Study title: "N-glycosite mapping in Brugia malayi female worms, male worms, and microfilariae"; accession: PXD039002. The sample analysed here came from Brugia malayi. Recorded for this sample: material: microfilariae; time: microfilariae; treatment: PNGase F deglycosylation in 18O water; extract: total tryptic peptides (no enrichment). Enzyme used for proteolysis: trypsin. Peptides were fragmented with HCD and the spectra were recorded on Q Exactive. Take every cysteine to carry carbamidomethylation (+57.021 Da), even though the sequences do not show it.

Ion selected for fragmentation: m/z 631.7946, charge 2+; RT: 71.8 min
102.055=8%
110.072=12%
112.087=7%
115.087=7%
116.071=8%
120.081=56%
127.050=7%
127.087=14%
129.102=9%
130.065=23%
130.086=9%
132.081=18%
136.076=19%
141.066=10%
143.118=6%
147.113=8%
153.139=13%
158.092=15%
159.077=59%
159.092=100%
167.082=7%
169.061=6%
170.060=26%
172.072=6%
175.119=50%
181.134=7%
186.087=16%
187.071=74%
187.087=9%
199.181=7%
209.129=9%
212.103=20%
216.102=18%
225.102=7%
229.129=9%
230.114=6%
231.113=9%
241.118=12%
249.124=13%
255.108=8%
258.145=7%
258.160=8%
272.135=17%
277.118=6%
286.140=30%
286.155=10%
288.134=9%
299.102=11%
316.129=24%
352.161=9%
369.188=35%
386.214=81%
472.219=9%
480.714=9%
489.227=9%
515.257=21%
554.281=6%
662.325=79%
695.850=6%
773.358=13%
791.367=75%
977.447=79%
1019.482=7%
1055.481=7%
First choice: DAVWEFEPNR - 99%
Monoisotopic mass: 1261.5728 Da
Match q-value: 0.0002
Protein match: H(+)-transporting two-sector ATPase (bma-vha-13, A0A0J9XZN0)
Protein positions: 128-137
Taxon: Brugia malayi
Stretches of unproven order: D1-A2, P8-N9
Annotated peaks:
102.055=8% (Imm-E)
110.072=12% (none)
112.087=7% (Imm-R-NH3)
115.087=7% (none)
116.071=8% (none)
120.081=56% (Imm-F)
127.050=7% (none)
127.087=14% (none)
129.102=9% (none)
130.065=23% (none)
130.086=9% (none)
132.081=18% (none)
136.076=19% (none)
141.066=10% (none)
143.118=6% (none)
147.113=8% (none)
153.139=13% (none)
158.092=15% (y1-NH3)
159.077=59% (a2)
159.092=100% (Imm-W)
167.082=7% (none)
169.061=6% (b2-H2O)
170.060=26% (none)
172.072=6% (none)
175.119=50% (y1)
181.134=7% (none)
186.087=16% (none)
187.071=74% (b2)
187.087=9% (none)
199.181=7% (none)
209.129=9% (none)
212.103=20% (PN internal)
216.102=18% (none)
225.102=7% (none)
229.129=9% (none)
230.114=6% (none)
231.113=9% (none)
241.118=12% (none)
249.124=13% (EF-CO internal)
255.108=8% (none)
258.145=7% (a3)
258.160=8% (VW-CO internal)
272.135=17% (y2-NH3)
277.118=6% (EF internal)
286.140=30% (b3)
286.155=10% (VW internal)
288.134=9% (WE-CO internal)
299.102=11% (none)
316.129=24% (WE internal)
352.161=9% (none)
369.188=35% (y3-NH3)
386.214=81% (y3)
472.219=9% (b4)
480.714=9% (y7-NH3++)
489.227=9% (y7++)
515.257=21% (y4)
554.281=6% (none)
662.325=79% (y5)
695.850=6% (none)
773.358=13% (y6-H2O)
791.367=75% (y6)
977.447=79% (y7)
1019.482=7% (none)
1055.481=7% (none)